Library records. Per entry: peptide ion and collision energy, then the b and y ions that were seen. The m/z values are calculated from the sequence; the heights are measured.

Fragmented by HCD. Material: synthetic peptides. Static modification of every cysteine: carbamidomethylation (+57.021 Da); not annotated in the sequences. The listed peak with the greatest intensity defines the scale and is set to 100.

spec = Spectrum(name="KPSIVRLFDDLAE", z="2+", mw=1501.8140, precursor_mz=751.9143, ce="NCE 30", peaks=[(148.060, 16, "y_1"), (219.098, 27, "y_2"), (226.155, 22, "b_2"), (313.187, 1, "b_3"), (332.182, 3, "y_3"), (426.271, 3, "b_4"), (447.209, 1, "y_4"), (471.300, 2, "b_8++"), (525.340, 3, "b_5"), (528.814, 14, "b_9++"), (562.235, 1, "y_5"), (586.327, 58, "b_10++"), (642.869, 67, "b_11++"), (678.388, 100, "b_12++"), (681.441, 3, "b_6"), (687.867, 15, "y_12++"), (709.304, 1, "y_6"), (794.525, 3, "b_7"), (822.388, 1, "y_7"), (941.593, 5, "b_8"), (978.489, 4, "y_8"), (1056.620, 5, "b_9"), (1077.557, 8, "y_9"), (1171.647, 10, "b_10"), (1190.642, 4, "y_10"), (1277.674, 22, "y_11"), (1284.731, 9, "b_11"), (1355.768, 4, "b_12"), (1374.726, 32, "y_12")])

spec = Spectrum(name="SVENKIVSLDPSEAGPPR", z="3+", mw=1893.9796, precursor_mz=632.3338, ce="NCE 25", peaks=[(175.119, 2, "y_1"), (185.116, 2, "y_3++"), (187.108, 18, "b_2"), (213.627, 1, "y_4++"), (272.172, 2, "y_2"), (316.150, 15, "b_3"), (357.182, 1, "y_7++"), (369.224, 12, "y_3"), (405.709, 100, "y_8++"), (426.246, 30, "y_4"), (429.240, 3, "b_8++"), (430.193, 1, "b_4"), (463.222, 13, "y_9++"), (485.782, 1, "b_9++"), (497.283, 27, "y_5"), (519.764, 1, "y_10++"), (543.295, 10, "b_10++"), (558.288, 4, "b_5"), (563.280, 2, "y_11++"), (591.822, 2, "b_11++"), (612.815, 1, "y_12++"), (626.326, 26, "y_6"), (635.338, 1, "b_12++"), (671.372, 12, "b_6"), (699.859, 1, "b_13++"), (713.358, 16, "y_7"), (733.404, 1, "y_14++"), (735.378, 2, "b_14++"), (763.888, 1, "b_15++"), (770.441, 24, "b_7"), (790.426, 3, "y_15++"), (810.410, 59, "y_8"), (812.415, 2, "b_16++"), (854.947, 16, "y_16++"), (857.473, 9, "b_8"), (925.437, 15, "y_9"), (970.557, 7, "b_9"), (1038.521, 1, "y_10"), (1085.584, 28, "b_10"), (1125.553, 3, "y_11"), (1224.622, 1, "y_12"), (1269.668, 1, "b_12")])

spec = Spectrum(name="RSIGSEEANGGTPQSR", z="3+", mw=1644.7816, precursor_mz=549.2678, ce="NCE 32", peaks=[(175.119, 4, "y_1"), (244.135, 32, "y_4++"), (262.151, 6, "y_2"), (294.659, 3, "y_5++"), (315.664, 2, "b_6++"), (357.224, 7, "b_3"), (380.185, 6, "b_7++"), (390.210, 8, "y_3"), (414.246, 8, "b_4"), (415.704, 3, "b_8++"), (472.725, 3, "b_9++"), (487.262, 100, "y_4"), (501.236, 7, "b_10++"), (501.278, 10, "b_5"), (580.271, 2, "b_12++"), (588.310, 10, "y_5"), (630.321, 47, "b_6"), (645.331, 26, "y_6"), (702.353, 50, "y_7"), (759.363, 70, "b_7"), (816.396, 29, "y_8"), (830.400, 31, "b_8"), (887.433, 5, "y_9"), (944.443, 7, "b_9"), (1001.465, 3, "b_10"), (1058.486, 4, "b_11"), (1159.534, 2, "b_12")])

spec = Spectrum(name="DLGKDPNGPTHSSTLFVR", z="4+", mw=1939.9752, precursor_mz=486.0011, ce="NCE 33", peaks=[(175.119, 61, "y_1"), (229.118, 25, "b_2"), (274.187, 18, "y_2"), (414.235, 5, "b_4"), (421.256, 54, "y_3"), (439.230, 3, "y_12+++"), (471.581, 8, "y_13+++"), (473.759, 20, "y_8++"), (529.262, 16, "b_5"), (534.340, 15, "y_4"), (552.622, 7, "y_15+++"), (571.629, 30, "y_16+++"), (572.809, 13, "y_10++"), (601.320, 46, "y_11++"), (609.323, 4, "y_17+++"), (626.314, 8, "b_6"), (635.388, 12, "y_5"), (658.341, 18, "y_12++"), (706.868, 100, "y_13++"), (722.420, 23, "y_6"), (764.381, 36, "y_14++"), (809.452, 49, "y_7"), (946.510, 13, "y_8"), (1047.558, 5, "y_9"), (1201.632, 5, "y_11")])

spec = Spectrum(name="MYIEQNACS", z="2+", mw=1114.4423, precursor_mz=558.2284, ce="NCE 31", peaks=[(106.050, 22, "y_1"), (266.081, 100, "y_2"), (295.111, 91, "b_2"), (337.118, 13, "y_3"), (408.195, 29, "b_3"), (451.161, 3, "y_4"), (537.238, 20, "b_4"), (579.219, 3, "y_5"), (665.296, 23, "b_5"), (779.339, 32, "b_6"), (850.376, 34, "b_7")])

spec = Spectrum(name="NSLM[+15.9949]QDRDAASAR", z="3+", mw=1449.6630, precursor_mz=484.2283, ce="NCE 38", peaks=[(175.119, 71, "y_1"), (202.082, 30, "b_2"), (246.156, 10, "y_2"), (315.166, 11, "b_3"), (333.188, 34, "y_3"), (373.699, 90, "y_7++"), (404.225, 37, "y_4"), (431.212, 34, "y_8++"), (475.262, 67, "y_5"), (495.242, 100, "y_9++"), (559.748, 7, "b_10++"), (568.759, 79, "y_10++"), (590.289, 35, "y_6"), (625.301, 24, "y_11++"), (668.817, 11, "y_12++")])

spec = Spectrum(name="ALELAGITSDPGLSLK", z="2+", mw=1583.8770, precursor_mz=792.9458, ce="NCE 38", peaks=[(147.113, 16, "y_1"), (185.128, 54, "b_2"), (260.197, 7, "y_2"), (314.171, 40, "b_3"), (347.229, 16, "y_3"), (427.255, 3, "b_4"), (460.313, 5, "y_4"), (517.334, 3, "y_5"), (555.314, 5, "b_6"), (614.387, 100, "y_6"), (729.414, 6, "y_7"), (816.446, 7, "y_8"), (917.494, 17, "y_9"), (1030.578, 4, "y_10"), (1087.599, 11, "y_11"), (1158.636, 8, "y_12")])